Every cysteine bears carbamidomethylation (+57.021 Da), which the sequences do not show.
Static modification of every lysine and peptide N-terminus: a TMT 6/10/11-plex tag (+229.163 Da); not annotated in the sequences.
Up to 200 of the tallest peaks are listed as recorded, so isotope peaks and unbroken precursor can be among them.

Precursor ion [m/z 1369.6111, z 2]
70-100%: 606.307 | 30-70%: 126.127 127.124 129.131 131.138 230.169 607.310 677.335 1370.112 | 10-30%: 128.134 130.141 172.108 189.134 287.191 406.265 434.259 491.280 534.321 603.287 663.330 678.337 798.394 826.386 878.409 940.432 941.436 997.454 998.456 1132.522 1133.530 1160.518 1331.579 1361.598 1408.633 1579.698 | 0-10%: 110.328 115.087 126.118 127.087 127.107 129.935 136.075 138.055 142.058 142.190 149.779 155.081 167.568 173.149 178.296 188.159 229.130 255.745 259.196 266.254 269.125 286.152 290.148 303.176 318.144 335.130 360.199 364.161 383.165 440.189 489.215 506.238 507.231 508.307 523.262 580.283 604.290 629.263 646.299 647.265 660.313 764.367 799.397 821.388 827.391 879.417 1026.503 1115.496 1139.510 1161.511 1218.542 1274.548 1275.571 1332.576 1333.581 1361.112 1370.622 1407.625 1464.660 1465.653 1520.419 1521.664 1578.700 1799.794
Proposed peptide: GFGDGYNGYGGGPGGGNFGGSPGYGGGR(+14.02) (prob. 0.90)
Elemental formula: C117[13C]4H165N34[15N]O39; Calculated mass: 2737.2108 Da; Error: -1.2 ppm; Intensity explained: 79%; Backbone bonds with an ion: 22 of 27; Precursor neutral mass: 2737.208 Da; Residues whose order the peaks leave open: P13-G16, N17-F18
Peak annotations: {"126.118": "reporter ion", "126.127": "reporter ion", "127.087": "GP-CO internal", "127.124": "reporter ion", "128.134": "reporter ion", "129.131": "reporter ion", "130.141": "reporter ion", "131.138": "reporter ion", "136.075": "imm. Y", "155.081": "GP internal", "172.108": "y1-NH3", "189.134": "y1", "229.130": "y2-NH3", "230.169": "tag ion", "259.196": "a1", "269.125": "GGGP internal", "286.152": "y3-NH3", "287.191": "b1", "303.176": "y3", "318.144": "PGY internal", "360.199": "y4", "383.165": "PGGGN internal", "406.265": "a2", "434.259": "b2", "491.280": "b3", "506.238": "y5-NH3", "523.262": "y5", "580.283": "y6", "606.307": "b4", "607.310": "b4+i", "660.313": "y7-NH3", "663.330": "b5", "677.335": "y7", "678.337": "y7+i", "764.367": "y8", "798.394": "a6", "799.397": "a6+i", "821.388": "y9", "826.386": "b6", "827.391": "b6+i", "878.409": "y10", "879.417": "y10+i", "940.432": "b7", "941.436": "b7+i", "997.454": "b8", "998.456": "b8+i", "1132.522": "a9", "1133.530": "a9+i", "1139.510": "y12", "1160.518": "b9", "1161.511": "b9+i", "1274.548": "b11", "1331.579": "b12", "1332.576": "b12+i", "1333.581": "b12+2i", "1407.625": "y16", "1408.633": "y16+i", "1464.660": "y17", "1465.653": "y17+i", "1521.664": "y18", "1578.700": "y19"}

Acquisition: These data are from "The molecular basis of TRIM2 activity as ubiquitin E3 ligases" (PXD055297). The study's record names Homo sapiens and Mus musculus. Sample details: method: TMT isobaric labelling, high pH reversed-phase fractionation, nanoLC-MS/MS DDA; fraction: fraction 10. Digestion: trypsin. Fragmentation was done with HCD.